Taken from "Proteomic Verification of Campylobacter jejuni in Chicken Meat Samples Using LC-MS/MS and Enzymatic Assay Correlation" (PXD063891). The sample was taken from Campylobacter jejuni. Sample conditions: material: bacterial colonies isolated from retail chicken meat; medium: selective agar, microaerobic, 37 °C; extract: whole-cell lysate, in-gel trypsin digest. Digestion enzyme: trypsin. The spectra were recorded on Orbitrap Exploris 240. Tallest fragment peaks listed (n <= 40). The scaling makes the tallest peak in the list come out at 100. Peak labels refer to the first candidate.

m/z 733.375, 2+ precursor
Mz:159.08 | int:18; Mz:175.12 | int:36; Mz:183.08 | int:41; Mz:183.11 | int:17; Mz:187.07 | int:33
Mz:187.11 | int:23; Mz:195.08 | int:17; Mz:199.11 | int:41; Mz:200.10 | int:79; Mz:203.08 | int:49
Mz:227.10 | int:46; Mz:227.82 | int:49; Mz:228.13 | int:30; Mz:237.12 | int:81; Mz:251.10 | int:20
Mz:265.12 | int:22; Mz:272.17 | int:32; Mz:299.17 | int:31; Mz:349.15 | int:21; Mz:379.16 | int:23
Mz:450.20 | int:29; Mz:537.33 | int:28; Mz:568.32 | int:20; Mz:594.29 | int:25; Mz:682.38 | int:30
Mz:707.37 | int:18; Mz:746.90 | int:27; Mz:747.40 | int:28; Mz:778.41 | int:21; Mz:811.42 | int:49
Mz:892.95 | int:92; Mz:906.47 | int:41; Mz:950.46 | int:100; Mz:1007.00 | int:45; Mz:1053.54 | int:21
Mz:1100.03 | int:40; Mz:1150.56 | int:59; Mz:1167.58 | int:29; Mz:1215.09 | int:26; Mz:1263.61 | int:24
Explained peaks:
ion	m/z
y5	594.29
y6 +I	707.37
y7 +A	778.41
y9 +GA	906.47
y10 +F	1053.54
y11 +N	1167.58
b2 +AQ	200.10
b3 +V	299.17
y11-NH3	1150.56
b2-NH3	183.08
Candidate: AQVNFGAAIADNFK
Probability correct: 99%
PTMs: none
Elemental formula: C66H100N18O20
Monoisotopic mass: 1464.7361 Da
Bonds covered: 7 of 13
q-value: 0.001
Measured neutral mass: 1464.735 Da
Order taken from the database: A1-Q2, G6-A7, A10-K14